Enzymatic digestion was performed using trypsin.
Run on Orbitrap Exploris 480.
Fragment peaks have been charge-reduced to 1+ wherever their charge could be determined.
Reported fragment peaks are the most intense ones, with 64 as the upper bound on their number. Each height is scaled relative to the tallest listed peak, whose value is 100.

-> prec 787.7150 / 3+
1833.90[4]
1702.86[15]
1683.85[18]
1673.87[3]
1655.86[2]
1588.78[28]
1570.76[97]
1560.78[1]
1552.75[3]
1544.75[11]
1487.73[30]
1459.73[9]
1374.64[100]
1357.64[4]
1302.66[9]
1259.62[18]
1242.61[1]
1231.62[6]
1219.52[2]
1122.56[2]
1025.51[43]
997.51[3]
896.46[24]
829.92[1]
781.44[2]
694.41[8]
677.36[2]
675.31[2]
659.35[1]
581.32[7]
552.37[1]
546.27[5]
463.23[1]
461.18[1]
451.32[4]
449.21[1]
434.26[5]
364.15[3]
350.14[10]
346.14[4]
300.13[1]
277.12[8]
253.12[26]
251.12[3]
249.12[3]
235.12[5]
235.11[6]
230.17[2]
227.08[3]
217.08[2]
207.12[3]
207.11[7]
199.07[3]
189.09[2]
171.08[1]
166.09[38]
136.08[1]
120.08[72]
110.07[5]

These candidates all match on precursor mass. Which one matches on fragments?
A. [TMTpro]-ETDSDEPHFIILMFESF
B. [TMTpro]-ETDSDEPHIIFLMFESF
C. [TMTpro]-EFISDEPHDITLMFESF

Candidate C. Matched ions (b and y): 4 for A, 4 for B and 13 for C.

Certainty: very strong, 99%
Peak annotations:
m/z 166.09: y1
m/z 253.12: y2
m/z 434.26: b1
m/z 581.32: b2
m/z 694.41: b3
m/z 781.44: b4
m/z 896.46: b5
m/z 1025.51: b6
m/z 1122.56: b7
m/z 1259.62: b8
m/z 1374.64: b9
m/z 1487.73: b10
m/z 1588.78: b11
m/z 235.11: y2-H2O
m/z 364.15: y3-H2O
m/z 1570.76: b11-H2O
m/z 1683.85: b12-H2O
m/z 997.51: a6
m/z 1231.62: a8
m/z 1459.73: a10
m/z 1560.78: a11
m/z 189.09: int(ES-CO)
m/z 199.07: int(ES-H2O)
m/z 207.12: int(PH-CO)
m/z 217.08: int(ES)
m/z 235.12: int(PH)
m/z 249.12: int(FE-CO)
m/z 277.12: int(FE)
m/z 350.14: int(PHD)
m/z 463.23: int(PHDI)
m/z 677.36: int(PHDITL)
m/z 110.07: Imm-H
m/z 120.08: Imm-F